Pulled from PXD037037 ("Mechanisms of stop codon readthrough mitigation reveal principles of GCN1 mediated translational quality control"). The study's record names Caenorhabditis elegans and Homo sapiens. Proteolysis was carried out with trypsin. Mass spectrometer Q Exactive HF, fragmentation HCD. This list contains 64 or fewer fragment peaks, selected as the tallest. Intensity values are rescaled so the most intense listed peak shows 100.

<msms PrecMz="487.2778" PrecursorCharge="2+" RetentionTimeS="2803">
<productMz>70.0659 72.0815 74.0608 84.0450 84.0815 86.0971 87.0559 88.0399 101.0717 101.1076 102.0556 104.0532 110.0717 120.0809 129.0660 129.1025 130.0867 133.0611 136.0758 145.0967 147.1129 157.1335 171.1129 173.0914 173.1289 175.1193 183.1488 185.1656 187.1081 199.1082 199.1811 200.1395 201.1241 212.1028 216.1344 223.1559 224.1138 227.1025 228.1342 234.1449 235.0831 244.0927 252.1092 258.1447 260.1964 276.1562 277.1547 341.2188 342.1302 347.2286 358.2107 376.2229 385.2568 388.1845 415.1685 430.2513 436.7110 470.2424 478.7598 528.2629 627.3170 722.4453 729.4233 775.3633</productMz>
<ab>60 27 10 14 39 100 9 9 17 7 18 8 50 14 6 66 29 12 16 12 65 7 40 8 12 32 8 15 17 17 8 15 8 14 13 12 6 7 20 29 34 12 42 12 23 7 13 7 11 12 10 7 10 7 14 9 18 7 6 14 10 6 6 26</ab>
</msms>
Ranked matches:
- NHYLVLSK, probability 0.99
Mods: none
Formula: C45H72N12O12
Error: +1.8 ppm
Explained intensity: 52%
Bonds covered: 6 of 7
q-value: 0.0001
From protein: Adenosine 5'-monophosphoramidase HINT3 (hint-3, D3KFR7)
Position in protein: 68-75
Taxon: Caenorhabditis elegans
Measured neutral mass: 972.541 Da
Order not shown by the fragments: L4-V5
Fragment assignments:
Imm-V: 72.0815
Imm-K-NH3: 84.0815
Imm-L/I: 86.0971
a1: 87.0559
Imm-K: 101.1076
Imm-H: 110.0717
y1-H2O: 129.1025
y1-NH3: 130.0867
Imm-Y: 136.0758
y1: 147.1129
int. LS-CO: 173.1289
int. LS: 201.1241
y2-H2O: 216.1344
a2: 224.1138
y2: 234.1449
b2-NH3: 235.0831
b2: 252.1092
int. YL: 277.1547
y3: 347.2286
int. YLV: 376.2229
b3: 415.1685
y7 2+: 430.2513
parent-NH3 2+: 478.7598
y6: 722.4453